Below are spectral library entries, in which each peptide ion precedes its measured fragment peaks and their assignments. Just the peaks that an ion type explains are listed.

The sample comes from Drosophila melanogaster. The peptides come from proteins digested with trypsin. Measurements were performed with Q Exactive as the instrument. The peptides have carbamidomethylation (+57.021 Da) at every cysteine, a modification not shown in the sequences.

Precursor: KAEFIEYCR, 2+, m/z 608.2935
x = 101.11 intensity = 7 ion = a1
x = 102.06 intensity = 19 ion = imm. E
x = 133.04 intensity = 7 ion = imm. C(cam)
x = 136.08 intensity = 33 ion = imm. Y
x = 175.12 intensity = 16 ion = y1
x = 183.11 intensity = 10 ion = b2-NH3
x = 230.11 intensity = 100 ion = b4-NH3++
x = 329.18 intensity = 20 ion = b3
x = 599.79 intensity = 45 ion = precursor-NH3++
x = 627.26 intensity = 22 ion = y4
x = 740.34 intensity = 22 ion = y5
x = 887.40 intensity = 25 ion = y6
x = 1016.44 intensity = 20 ion = y7
x = 1087.48 intensity = 86 ion = y8
Reliability: secure

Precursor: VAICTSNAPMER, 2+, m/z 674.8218
x = 133.04 intensity = 10 ion = imm. C(cam)
x = 143.12 intensity = 15 ion = a2
x = 171.11 intensity = 39 ion = b2
x = 175.12 intensity = 15 ion = y1
x = 274.12 intensity = 18 ion = IC internal
x = 284.20 intensity = 10 ion = b3
x = 304.16 intensity = 5 ion = y2
x = 444.20 intensity = 5 ion = y8-H2O++
x = 515.23 intensity = 7 ion = y4-NH3
x = 532.25 intensity = 52 ion = y4
x = 603.29 intensity = 23 ion = y5
x = 717.33 intensity = 26 ion = y6
x = 804.37 intensity = 68 ion = y7
x = 905.42 intensity = 93 ion = y8
x = 1048.41 intensity = 8 ion = y9-NH3
x = 1065.45 intensity = 100 ion = y9
Reliability: secure

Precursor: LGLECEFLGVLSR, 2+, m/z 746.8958
x = 102.05 intensity = 14 ion = imm. E
x = 120.08 intensity = 41 ion = imm. F
x = 133.04 intensity = 8 ion = imm. C(cam)
x = 143.12 intensity = 20 ion = a2
x = 171.11 intensity = 31 ion = b2
x = 175.12 intensity = 22 ion = y1
x = 201.12 intensity = 6 ion = LS internal
x = 243.13 intensity = 16 ion = LE internal
x = 261.16 intensity = 11 ion = FL internal
x = 262.15 intensity = 22 ion = y2
x = 284.20 intensity = 27 ion = b3
x = 290.08 intensity = 9 ion = EC internal
x = 300.16 intensity = 11 ion = GLE internal
x = 375.24 intensity = 42 ion = y3
x = 413.23 intensity = 9 ion = b4
x = 531.32 intensity = 100 ion = y5
x = 644.41 intensity = 51 ion = y6
x = 738.38 intensity = 7 ion = precursor-NH3++
x = 791.48 intensity = 69 ion = y7
x = 920.51 intensity = 68 ion = y8
x = 1080.55 intensity = 92 ion = y9
x = 1209.58 intensity = 53 ion = y10
Reliability: secure

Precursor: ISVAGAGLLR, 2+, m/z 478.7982
x = 129.07 intensity = 1 ion = AG internal
x = 143.12 intensity = 8 ion = VA-CO internal
x = 159.11 intensity = 11 ion = SV-CO internal
x = 171.11 intensity = 6 ion = VA internal
x = 173.13 intensity = 23 ion = a2
x = 175.12 intensity = 11 ion = y1
x = 183.11 intensity = 9 ion = b2-H2O
x = 187.11 intensity = 5 ion = SV internal
x = 201.12 intensity = 29 ion = b2
x = 271.18 intensity = 5 ion = y2-NH3
x = 282.18 intensity = 24 ion = b3-H2O
x = 288.20 intensity = 1 ion = y2
x = 300.19 intensity = 2 ion = b3
x = 401.29 intensity = 2 ion = y3
x = 441.28 intensity = 2 ion = y4-NH3
x = 458.31 intensity = 15 ion = y4
x = 529.35 intensity = 11 ion = y5
x = 586.37 intensity = 73 ion = y6
x = 657.40 intensity = 100 ion = y7
x = 756.48 intensity = 27 ion = y8
x = 843.50 intensity = 51 ion = y9
Reliability: secure